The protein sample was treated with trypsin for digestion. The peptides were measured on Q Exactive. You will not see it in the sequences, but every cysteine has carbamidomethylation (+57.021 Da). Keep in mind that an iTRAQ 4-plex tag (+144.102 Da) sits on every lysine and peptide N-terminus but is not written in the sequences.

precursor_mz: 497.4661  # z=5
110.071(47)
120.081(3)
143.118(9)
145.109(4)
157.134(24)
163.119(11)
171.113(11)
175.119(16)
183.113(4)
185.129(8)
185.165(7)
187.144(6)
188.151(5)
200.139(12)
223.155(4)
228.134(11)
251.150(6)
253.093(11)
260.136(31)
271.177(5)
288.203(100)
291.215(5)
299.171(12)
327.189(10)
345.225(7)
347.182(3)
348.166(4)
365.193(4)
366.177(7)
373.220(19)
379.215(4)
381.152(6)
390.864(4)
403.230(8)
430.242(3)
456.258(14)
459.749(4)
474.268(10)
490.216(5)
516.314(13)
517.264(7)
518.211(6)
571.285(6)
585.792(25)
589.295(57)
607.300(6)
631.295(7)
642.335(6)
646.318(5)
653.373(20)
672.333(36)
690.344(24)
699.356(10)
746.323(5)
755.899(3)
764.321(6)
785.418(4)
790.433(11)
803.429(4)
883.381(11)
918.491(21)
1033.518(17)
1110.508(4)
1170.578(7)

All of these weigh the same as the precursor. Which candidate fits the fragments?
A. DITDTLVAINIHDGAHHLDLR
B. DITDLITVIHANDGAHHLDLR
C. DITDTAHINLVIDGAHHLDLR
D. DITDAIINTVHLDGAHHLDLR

A, namely DITDTLVAINIHDGAHHLDLR. The b and y ions that match come to 23 for A, 15 for B, 16 for C and 16 for D.

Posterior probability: 99%
Peak annotations:
m/z 110.071: immonium H
m/z 143.118: int VA-CO
m/z 145.109: whole tag
m/z 157.134: int AI-CO
m/z 171.113: int VA
m/z 175.119: y1
m/z 185.129: int AI
m/z 200.139: int IN-CO
m/z 223.155: int IH-CO
m/z 228.134: int IN
m/z 251.150: int IH
m/z 253.093: int HD
m/z 260.136: b1
m/z 271.177: y2-NH3
m/z 288.203: y2
m/z 299.171: int AIN
m/z 327.189: y5^2
m/z 345.225: a2
m/z 365.193: int NIH
m/z 366.177: int IHD
m/z 373.220: b2
m/z 381.152: int HDGA
m/z 390.864: y10^3
m/z 403.230: y3
m/z 456.258: b3-H2O
m/z 459.749: y8^2
m/z 474.268: b3
m/z 516.314: y4
m/z 517.264: y9^2
m/z 571.285: b4-H2O
m/z 585.792: y10^2
m/z 589.295: b4
m/z 642.335: y11^2
m/z 653.373: y5
m/z 672.333: b5-H2O
m/z 690.344: b5
m/z 699.356: y12^2
m/z 755.899: y13^2
m/z 785.418: b6-H2O
m/z 790.433: y6
m/z 803.429: b6
m/z 918.491: y8
m/z 1033.518: y9
m/z 1170.578: y10